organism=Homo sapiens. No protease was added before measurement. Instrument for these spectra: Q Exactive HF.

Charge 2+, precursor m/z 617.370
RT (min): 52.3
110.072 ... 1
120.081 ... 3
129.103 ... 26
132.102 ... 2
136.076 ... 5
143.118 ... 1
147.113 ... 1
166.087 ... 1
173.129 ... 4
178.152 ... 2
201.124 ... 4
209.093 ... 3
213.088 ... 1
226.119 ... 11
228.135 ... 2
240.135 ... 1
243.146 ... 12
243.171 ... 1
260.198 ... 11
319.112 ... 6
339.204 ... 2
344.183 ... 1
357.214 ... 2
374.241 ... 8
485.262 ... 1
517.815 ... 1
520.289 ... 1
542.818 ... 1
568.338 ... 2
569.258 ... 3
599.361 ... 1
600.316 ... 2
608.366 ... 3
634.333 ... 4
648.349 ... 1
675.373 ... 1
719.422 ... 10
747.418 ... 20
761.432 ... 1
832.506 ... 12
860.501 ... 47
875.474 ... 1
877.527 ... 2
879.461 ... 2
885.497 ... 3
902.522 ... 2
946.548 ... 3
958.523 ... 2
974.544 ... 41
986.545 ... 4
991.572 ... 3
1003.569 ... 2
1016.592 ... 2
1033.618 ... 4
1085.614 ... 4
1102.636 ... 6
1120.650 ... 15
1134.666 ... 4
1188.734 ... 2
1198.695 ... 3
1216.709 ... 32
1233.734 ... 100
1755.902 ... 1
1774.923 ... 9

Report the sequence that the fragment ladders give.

Charge 2+ and m/z 617.370 put the neutral mass of the precursor at 1232.725 Da.

y ions read from the C-terminal end; the starting point is water plus a proton (19.018):
y1 132.102: +113.084 = L/I
y2 260.198: +128.096 = K
y3 374.241: +114.043 = N
y? 1033.618: +659.377 = a gap of unknown composition
y? 1134.666: +101.048 = T
Remaining mass between the last y ion and MH+: 99.07 = V

b ladder (N-terminus first), start = proton (1.007):
b2 201.124: +200.117 = possibly L/I + S, or T + V (order not shown)
b4 520.289: +319.165 = possibly R + Y (order not shown)
b5 634.333: +114.044 = N
b6 747.418: +113.085 = L/I
b7 860.501: +113.083 = L/I
b8 974.544: +114.043 = N
b9 1102.636: +128.092 = K
Gap from the last b ion to MH+ - H2O: 113.09 = L/I

Together the steps give VT[319.165]NLLNKL, with each open stretch written as its mass. L is written for L/I.

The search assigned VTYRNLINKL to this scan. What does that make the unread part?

319.165: YR, 319.164 by calculation
Its calculated mass is 1232.724 Da, and the precursor gives 1232.725.

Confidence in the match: confident
Peak assignments:
1233.734: p
860.501: b7
974.544: b8
747.418: b6
832.506: a7
260.198: y2
719.422: a6
374.241: y3
1102.636: b9
136.076: immonium Y
201.124: b2
1033.618: y8
1134.666: y9
1085.614: b9-NH3
173.129: a2
634.333: b5
946.548: a8
608.366: p-H2O²⁺
357.214: y3-NH3
1016.592: y8-NH3
132.102: y1
520.289: b4
243.171: y2-NH3
542.818: b9-H2O²⁺